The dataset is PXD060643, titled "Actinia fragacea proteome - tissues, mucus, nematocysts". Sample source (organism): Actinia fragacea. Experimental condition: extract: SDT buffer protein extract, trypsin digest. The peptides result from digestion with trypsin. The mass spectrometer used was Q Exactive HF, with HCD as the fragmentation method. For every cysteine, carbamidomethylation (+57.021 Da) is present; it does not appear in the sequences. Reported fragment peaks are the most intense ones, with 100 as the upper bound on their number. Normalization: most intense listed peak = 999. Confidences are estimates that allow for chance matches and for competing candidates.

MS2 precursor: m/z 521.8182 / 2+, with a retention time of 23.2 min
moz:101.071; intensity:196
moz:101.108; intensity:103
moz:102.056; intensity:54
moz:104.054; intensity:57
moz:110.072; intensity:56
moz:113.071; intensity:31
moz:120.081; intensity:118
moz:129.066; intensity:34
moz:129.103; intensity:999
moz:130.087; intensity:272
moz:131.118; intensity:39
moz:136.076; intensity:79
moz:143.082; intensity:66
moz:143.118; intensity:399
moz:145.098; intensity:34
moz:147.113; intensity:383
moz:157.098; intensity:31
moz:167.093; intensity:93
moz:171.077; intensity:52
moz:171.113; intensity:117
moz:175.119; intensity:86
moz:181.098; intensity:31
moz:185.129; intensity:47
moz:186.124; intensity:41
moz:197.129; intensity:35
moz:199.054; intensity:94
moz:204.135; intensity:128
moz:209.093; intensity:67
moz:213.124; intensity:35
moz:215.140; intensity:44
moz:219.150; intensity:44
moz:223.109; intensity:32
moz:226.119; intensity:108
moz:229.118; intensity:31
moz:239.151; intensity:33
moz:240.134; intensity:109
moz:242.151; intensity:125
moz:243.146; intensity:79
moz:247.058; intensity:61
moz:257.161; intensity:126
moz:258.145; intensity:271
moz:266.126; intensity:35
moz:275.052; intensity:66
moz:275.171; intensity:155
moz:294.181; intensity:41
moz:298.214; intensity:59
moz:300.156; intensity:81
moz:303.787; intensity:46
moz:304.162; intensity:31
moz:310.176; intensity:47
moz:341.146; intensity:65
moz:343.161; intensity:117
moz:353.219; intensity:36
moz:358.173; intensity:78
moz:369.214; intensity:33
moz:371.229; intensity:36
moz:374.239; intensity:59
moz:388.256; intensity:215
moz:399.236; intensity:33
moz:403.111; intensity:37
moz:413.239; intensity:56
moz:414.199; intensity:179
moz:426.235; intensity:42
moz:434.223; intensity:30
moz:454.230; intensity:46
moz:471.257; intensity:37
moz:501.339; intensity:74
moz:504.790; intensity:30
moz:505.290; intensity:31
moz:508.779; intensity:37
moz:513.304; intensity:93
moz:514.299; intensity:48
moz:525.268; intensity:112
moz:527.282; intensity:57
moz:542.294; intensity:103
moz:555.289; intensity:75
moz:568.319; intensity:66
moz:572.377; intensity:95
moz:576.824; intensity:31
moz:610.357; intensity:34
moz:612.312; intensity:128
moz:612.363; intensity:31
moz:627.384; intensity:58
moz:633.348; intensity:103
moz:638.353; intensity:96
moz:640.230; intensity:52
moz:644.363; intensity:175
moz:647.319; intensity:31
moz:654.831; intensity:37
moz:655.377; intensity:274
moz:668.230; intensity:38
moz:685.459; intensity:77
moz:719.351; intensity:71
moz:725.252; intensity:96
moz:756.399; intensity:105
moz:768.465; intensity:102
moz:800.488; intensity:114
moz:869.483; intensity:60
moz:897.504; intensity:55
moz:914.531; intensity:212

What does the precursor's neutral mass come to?
The m/z less the proton mass (1.00728), all multiplied by 2, is 1041.622 Da.

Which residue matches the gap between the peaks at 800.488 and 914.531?
The match is asparagine (N): gap 114.043, residue mass 114.043.

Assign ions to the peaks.
y1 147.11
y2 275.17
y3 388.26
y4 501.34
y5 572.38
y6 685.46
y7 800.49
y8 914.53
b2 243.15
b3 358.17
b4 471.26
b5 542.29
b6 655.38
b7 768.47
y1-H2O 129.10
y1-NH3 130.09
y2-H2O 257.16
y2-NH3 258.15
y3-NH3 371.23
y8-NH3 897.50
b2-NH3 226.12
b3-NH3 341.15
b4-NH3 454.23
b5-NH3 525.27
b6-NH3 638.35
a1 101.11
a5 514.30
a6 627.38
p-NH3++ 513.30
int(LAI) 298.21
int(DLA) 300.16
int(NDL) 343.16
int(DLAI) 413.24
int(NDLA) 414.20
Imm-Q 101.07

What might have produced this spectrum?
1) KNDLAILQK (confidence 99%)

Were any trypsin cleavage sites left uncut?
Yes, 1: after K1.